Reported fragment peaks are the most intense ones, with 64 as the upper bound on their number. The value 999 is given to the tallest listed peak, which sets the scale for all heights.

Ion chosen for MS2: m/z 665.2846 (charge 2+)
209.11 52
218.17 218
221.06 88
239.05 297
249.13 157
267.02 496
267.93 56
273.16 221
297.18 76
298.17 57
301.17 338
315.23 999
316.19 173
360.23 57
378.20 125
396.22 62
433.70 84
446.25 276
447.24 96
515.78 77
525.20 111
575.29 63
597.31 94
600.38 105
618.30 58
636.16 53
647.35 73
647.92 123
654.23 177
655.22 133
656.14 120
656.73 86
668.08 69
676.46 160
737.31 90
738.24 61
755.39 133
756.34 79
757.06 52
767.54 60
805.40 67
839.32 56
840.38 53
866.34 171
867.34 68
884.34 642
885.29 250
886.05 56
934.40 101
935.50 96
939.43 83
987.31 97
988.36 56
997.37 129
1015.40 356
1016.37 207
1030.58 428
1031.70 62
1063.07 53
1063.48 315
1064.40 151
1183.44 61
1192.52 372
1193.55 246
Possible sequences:
1. HEEEETEMPAK (0.99)
Formula: C54H84N14O23S
Theoretical neutral mass: 1328.5554 Da
Error: -0.6 ppm
Cleavages seen: 10 of 10
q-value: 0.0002
Neutral mass: 1328.555 Da
Order taken from the database: none
Peak annotations:
* 218.17 = y2
* 239.05 = a2
* 249.13 = b2-H2O
* 267.02 = b2
* 297.18 = y3-H2O
* 315.23 = y3
* 378.20 = b3-H2O
* 396.22 = b3
* 446.25 = y4
* 447.24 = y4 isotope
* 525.20 = b4
* 575.29 = y5
* 636.16 = b5-H2O
* 654.23 = b5
* 676.46 = y6
* 737.31 = b6-H2O
* 755.39 = b6
* 756.34 = b6 isotope
* 805.40 = y7
* 866.34 = b7-H2O
* 884.34 = b7
* 885.29 = b7 isotope
* 934.40 = y8
* 997.37 = b8-H2O
* 1015.40 = b8
* 1016.37 = b8 isotope
* 1063.48 = y9
* 1064.40 = y9 isotope
* 1183.44 = b10
* 1192.52 = y10
* 1193.55 = y10 isotope

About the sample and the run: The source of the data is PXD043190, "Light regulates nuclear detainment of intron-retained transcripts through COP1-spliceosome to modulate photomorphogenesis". The sample material stems from Arabidopsis thaliana. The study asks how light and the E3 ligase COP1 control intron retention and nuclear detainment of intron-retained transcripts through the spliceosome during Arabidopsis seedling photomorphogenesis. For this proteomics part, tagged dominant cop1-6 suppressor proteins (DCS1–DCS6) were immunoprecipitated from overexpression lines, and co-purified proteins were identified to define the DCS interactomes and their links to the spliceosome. The sample: genotype: DCS6 overexpression (YFP tag); treatment: immunoprecipitation bait DCS6 (YFP tag). Protease: trypsin. Acquisition details: instrument Orbitrap Fusion, fragmentation HCD. Fragment masses are of low resolution, good to about 0.5 m/z.